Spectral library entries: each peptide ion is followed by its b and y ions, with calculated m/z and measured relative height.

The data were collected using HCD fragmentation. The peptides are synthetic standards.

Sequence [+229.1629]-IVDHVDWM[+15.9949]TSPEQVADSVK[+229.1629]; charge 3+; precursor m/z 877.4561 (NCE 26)
343.25	0.10 <b1>
347.71	0.07 <b4(2+)>
376.28	0.66 <y1>
397.24	0.03 <b5(2+)>
442.32	0.04 <b2>
454.76	0.26 <b6(2+)>
475.34	0.16 <y2>
488.29	0.04 <y7(2+)>
547.80	0.18 <b7(2+)>
557.35	0.13 <b3>
562.38	0.43 <y3>
601.33	0.45 <y9(2+)>
621.31	0.50 <b8(2+)>
644.85	0.06 <y10(2+)>
671.84	0.23 <b9(2+)>
677.40	0.49 <y4>
694.41	0.16 <b4>
715.35	0.31 <b10(2+)>
748.44	1.00 <y5>
793.48	0.20 <b5>
828.40	0.22 <b12(2+)>
847.51	0.49 <y6>
861.93	0.08 <y13(2+)>
892.43	0.38 <b13(2+)>
908.50	0.38 <b6>
941.96	0.25 <b14(2+)>
975.57	0.16 <y7>
977.48	0.10 <b15(2+)>
1035.00	0.06 <b16(2+)>
1094.58	0.10 <b7>
1104.61	0.11 <y8>
1201.66	0.79 <y9>
1241.62	0.07 <b8>
1288.69	0.17 <y10>
1389.74	0.11 <y11>
1429.70	0.15 <b10>

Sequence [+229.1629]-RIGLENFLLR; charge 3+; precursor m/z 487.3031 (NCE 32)
175.12	0.89 <y1>
193.64	0.11 <b1(2+)>
288.20	0.21 <y2>
399.76	0.32 <b5(2+)>
401.29	0.33 <y3>
456.78	0.48 <b6(2+)>
530.31	0.90 <b7(2+)>
548.36	0.36 <y4>
586.85	1.00 <b8(2+)>
643.40	0.46 <b9(2+)>
662.40	0.51 <y5>
791.44	0.30 <y6>
961.55	0.11 <y8>
1059.61	0.15 <b7>
1172.70	0.18 <b8>

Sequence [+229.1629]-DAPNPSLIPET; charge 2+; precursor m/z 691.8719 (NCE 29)
249.11	0.03 <y2>
345.20	0.02 <b1>
346.16	1.00 <y3>
416.23	0.06 <b2>
459.24	0.07 <y4>
627.33	0.14 <b4>
811.41	0.06 <b6>
924.50	0.43 <b7>
1037.58	0.82 <b8>